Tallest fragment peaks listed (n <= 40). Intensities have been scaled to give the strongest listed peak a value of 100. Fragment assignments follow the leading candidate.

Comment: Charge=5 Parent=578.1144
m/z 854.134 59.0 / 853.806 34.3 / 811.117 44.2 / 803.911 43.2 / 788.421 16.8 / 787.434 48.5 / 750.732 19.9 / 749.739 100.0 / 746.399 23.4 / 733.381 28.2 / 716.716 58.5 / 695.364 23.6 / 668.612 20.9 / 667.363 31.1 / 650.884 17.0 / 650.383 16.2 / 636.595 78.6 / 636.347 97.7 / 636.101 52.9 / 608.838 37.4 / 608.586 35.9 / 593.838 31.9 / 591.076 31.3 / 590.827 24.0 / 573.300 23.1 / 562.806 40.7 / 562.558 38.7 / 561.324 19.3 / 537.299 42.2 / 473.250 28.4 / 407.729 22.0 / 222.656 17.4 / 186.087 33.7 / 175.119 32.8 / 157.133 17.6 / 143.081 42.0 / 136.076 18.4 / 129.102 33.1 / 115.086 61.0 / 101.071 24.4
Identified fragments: 101.071 -> immonium Q, 115.086 -> a2, 136.076 -> immonium Y, 143.081 -> b2, 175.119 -> y1, 186.087 -> int GQ, 222.656 -> y3^2, 407.729 -> y7^2, 473.250 -> y8^2, 537.299 -> y9^2, 593.838 -> y10^2, 650.383 -> y11^2, 650.884 -> y11^2 isotope, 716.716 -> y19^3, 749.739 -> y20^3, 787.434 -> y21^3, 811.117 -> y22^3, 853.806 -> y23^3, 854.134 -> y23^3 isotope
Suggested sequence: AAGQQAIVSNREAGYALIKMPSGEIRR (99%)
Theoretical neutral mass: 2885.5294 Da; Bonds covered: 13 of 26; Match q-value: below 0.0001

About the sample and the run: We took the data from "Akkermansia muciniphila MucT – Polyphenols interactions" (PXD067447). Sampled organism(s): Akkermansia muciniphila ATCC BAA-835. Cell pellets lysed by sonication in Tris buffer, proteins reduced, alkylated and trypsin digested; peptides analysed by nanoLC-MS/MS on an nLC1000 with an Orbitrap Exploris 480. Digest: trypsin. Mass spectrometer Orbitrap Exploris 480, fragmentation HCD.